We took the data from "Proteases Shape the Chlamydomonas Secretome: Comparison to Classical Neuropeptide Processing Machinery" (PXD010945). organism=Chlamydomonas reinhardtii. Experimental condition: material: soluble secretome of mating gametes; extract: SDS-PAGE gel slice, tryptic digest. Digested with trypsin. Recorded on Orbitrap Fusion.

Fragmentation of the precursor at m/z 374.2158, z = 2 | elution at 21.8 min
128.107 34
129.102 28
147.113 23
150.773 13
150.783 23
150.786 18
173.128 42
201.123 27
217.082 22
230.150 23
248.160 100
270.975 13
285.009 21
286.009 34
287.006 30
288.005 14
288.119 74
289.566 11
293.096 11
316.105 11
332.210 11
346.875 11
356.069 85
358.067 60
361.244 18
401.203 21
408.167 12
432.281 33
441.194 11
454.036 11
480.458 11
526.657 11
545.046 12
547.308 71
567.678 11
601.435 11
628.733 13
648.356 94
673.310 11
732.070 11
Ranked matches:
* VTDAITK 99%
Share of listed intensity explained: 50%
From protein: phosphoribosylformylglycinamidine synthase (CHLRE_08g364800v5, A8J3Y6)
Location: 110-116
Measured neutral mass: 746.417 Da
Stretches of unproven order: none
What each peak is:
128.107 34 ?
129.102 28 y1-H2O
147.113 23 y1
150.773 13 ?
150.783 23 ?
150.786 18 ?
173.128 42 a2
201.123 27 b2
217.082 22 ?
230.150 23 y2-H2O
248.160 100 y2
270.975 13 ?
285.009 21 ?
286.009 34 ?
287.006 30 ?
288.005 14 ?
288.119 74 internal TDA
289.566 11 ?
293.096 11 ?
316.105 11 ?
332.210 11 ?
346.875 11 ?
356.069 85 ?
358.067 60 ?
361.244 18 y3
401.203 21 internal TDAI
408.167 12 ?
432.281 33 y4
441.194 11 ?
454.036 11 ?
480.458 11 ?
526.657 11 ?
545.046 12 ?
547.308 71 y5
567.678 11 ?
601.435 11 ?
628.733 13 ?
648.356 94 y6
673.310 11 ?
732.070 11 ?